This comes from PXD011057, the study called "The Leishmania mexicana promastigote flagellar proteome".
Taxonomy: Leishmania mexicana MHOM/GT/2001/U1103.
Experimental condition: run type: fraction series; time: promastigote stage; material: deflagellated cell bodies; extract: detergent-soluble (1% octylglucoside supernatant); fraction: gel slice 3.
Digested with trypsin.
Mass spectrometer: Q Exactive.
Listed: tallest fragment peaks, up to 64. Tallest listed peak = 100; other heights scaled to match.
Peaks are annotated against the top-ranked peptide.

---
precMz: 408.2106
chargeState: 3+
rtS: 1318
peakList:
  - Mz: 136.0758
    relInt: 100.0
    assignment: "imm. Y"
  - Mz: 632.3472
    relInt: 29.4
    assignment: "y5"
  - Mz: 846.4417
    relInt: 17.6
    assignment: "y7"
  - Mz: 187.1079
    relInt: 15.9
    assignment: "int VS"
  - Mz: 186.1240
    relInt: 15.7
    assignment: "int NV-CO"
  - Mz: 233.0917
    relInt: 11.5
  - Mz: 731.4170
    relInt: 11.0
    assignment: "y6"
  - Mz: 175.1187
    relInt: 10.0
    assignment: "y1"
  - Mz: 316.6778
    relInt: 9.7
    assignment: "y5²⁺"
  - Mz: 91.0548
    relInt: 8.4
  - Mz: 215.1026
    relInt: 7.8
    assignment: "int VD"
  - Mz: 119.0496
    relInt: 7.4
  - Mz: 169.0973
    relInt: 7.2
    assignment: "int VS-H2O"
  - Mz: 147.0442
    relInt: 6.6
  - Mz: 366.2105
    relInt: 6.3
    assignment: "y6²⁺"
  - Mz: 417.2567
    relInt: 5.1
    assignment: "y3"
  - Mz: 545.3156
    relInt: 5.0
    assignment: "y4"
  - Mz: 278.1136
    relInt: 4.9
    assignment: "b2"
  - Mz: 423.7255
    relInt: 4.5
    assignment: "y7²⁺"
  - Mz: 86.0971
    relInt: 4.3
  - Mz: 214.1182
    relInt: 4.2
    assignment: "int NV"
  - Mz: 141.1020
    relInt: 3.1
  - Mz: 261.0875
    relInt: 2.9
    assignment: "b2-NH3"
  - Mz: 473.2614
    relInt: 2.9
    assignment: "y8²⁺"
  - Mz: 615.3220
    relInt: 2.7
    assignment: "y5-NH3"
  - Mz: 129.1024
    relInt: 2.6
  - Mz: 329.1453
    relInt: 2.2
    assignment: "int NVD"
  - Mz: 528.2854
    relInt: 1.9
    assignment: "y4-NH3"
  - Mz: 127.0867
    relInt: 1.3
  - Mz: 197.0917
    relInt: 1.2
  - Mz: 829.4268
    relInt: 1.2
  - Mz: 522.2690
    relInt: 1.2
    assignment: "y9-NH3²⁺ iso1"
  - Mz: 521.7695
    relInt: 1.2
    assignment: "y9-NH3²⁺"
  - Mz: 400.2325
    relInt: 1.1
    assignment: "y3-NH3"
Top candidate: YNVDVSQNKR
Reliability: near certain, 99%
Molecular formula: C51H83N17O18
Calculated mass: 1221.6102 Da
Explained intensity: 85%
Bonds covered: 7 of 9
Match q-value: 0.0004
Order not shown by the fragments: Y1-N2, N8-K9